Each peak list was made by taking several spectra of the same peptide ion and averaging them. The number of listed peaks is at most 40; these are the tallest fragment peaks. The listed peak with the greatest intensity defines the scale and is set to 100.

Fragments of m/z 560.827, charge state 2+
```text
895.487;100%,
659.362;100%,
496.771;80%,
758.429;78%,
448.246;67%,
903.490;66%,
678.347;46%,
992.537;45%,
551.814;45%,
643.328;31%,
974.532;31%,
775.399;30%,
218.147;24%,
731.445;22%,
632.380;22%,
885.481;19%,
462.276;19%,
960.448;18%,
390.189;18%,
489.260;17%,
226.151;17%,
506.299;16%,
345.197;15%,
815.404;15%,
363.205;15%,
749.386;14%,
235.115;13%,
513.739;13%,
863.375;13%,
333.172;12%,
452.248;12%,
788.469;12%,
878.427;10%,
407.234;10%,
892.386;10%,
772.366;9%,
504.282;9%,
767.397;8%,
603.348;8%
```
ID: KPHVGIVGDAK (confidence 99%)
PTMs: none
Share of listed intensity explained: 79%
Bonds covered: 9 of 10
Residues whose order the peaks leave open: G5-I6
Fragment matches:
y2 218.147
b2 226.151
int. PH 235.115
y3 333.172
b3-H2O 345.197
b3 363.205
y4 390.189
int. HVGI 407.234
y9(2+) 448.246
b9(2+) 452.248
b4 462.276
y5 489.260
y10(2+) 496.771
int. PHVGI 504.282
parent-H2O(2+) 551.814
int. PHVGIV 603.348
b6 632.380
y7 659.362
b7 731.445
y8 758.429
b8 788.469
b9-H2O 885.481
y9 895.487
b9 903.490
b10 974.532
y10 992.537

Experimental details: The sample is from Zea mays. Fragmentation = CID.